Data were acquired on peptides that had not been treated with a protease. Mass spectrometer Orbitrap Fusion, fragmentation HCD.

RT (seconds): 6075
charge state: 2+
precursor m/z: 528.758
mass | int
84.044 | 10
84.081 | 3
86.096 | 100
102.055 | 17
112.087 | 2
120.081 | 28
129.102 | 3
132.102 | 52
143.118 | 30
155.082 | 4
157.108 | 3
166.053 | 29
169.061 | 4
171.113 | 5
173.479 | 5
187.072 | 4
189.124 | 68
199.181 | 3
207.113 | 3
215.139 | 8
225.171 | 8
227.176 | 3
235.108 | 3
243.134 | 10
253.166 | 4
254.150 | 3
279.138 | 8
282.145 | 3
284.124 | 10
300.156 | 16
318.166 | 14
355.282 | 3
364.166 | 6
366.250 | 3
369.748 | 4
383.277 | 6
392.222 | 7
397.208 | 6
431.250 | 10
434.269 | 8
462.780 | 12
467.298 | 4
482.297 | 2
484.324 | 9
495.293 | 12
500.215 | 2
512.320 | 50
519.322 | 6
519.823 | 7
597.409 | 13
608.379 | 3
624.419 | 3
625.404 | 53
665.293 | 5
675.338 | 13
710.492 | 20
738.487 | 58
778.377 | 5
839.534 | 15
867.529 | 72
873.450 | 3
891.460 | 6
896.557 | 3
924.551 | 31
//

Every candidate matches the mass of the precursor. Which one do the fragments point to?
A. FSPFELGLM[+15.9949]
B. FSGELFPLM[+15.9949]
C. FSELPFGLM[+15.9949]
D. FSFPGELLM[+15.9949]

D - FSFPGELLM[+15.9949]. In terms of matched b and y ions, the counts are 5 for A, 5 for B, 5 for C and 8 for D.

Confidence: almost certain, 99%
Peak identities: 86.096 -> immonium L/I, 166.053 -> y(1), 120.081 -> immonium F, 102.055 -> immonium E, 300.156 -> internal-GEL, 675.338 -> y(6), 84.044 -> immonium E-H2O, 284.124 -> internal-PGE, 279.138 -> y(2), 215.139 -> y(2)-CH4SO, 392.222 -> y(3), 891.460 -> b(8), 364.166 -> b(3)-H2O, 397.208 -> internal-PGEL, 665.293 -> b(6), 778.377 -> b(7), 873.450 -> b(8)-H2O, 207.113 -> a(2), 235.108 -> b(2), 282.145 -> internal-GEL-H2O
Further peaks fit a co-eluting peptide: RLLEILEGL, charge 2, m/z 528.33; its peaks: 132.102 -> y(1), 189.124 -> y(2), 318.166 -> y(3), 383.277 -> b(3), 431.250 -> y(4), 512.320 -> b(4), 625.404 -> b(5), 738.487 -> b(6), 867.529 -> b(7), 924.551 -> b(8)